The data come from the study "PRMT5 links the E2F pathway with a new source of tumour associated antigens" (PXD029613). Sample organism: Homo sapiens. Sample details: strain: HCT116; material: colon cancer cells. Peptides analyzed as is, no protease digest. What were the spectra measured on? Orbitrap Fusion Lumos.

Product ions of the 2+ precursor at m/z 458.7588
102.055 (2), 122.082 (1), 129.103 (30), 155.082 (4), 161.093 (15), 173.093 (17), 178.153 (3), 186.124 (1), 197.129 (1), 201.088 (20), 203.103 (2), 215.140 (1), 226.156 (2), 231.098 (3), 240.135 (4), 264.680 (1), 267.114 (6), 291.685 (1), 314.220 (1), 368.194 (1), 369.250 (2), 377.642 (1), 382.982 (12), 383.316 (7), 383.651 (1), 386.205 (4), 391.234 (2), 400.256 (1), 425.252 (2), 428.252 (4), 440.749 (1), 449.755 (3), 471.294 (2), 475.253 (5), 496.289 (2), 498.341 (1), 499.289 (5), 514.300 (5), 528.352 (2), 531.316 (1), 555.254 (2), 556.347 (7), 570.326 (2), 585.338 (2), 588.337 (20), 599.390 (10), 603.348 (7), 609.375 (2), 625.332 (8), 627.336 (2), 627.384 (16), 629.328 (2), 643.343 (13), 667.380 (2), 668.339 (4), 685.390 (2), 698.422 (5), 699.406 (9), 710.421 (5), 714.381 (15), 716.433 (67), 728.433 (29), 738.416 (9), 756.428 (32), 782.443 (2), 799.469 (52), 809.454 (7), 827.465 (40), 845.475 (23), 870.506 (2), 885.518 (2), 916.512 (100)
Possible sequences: {"AEKGKEIAA": "99%"}
Calculated mass: 915.5025 Da; Precursor error: +0.5 ppm; Matched intensity: 72%; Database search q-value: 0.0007; Taxon: Homo sapiens; Measured neutral mass: 915.503 Da; Residues the ladder does not order: none
Assignments: y2+ 161.093, y5+ 531.316, y6+ 588.337, y7+ 716.433, y8+ 845.475, b2+ 201.088, b4+ 386.205, b5+ 514.300, b6+ 643.343, b7+ 756.428, b8+ 827.465, y6-H2O+ 570.326, y7-H2O+ 698.422, y7-NH3+ 699.406, b4-H2O+ 368.194, b5-H2O+ 496.289, b6-H2O+ 625.332, b7-H2O+ 738.416, b8-H2O+ 809.454, a2+ 173.093, a7+ 728.433, a8+ 799.469, p-H2O++ 449.755, p+ 916.512, internal-KG 186.124, internal-KGK 314.220, internal-GKEI 428.252, imm. E 102.055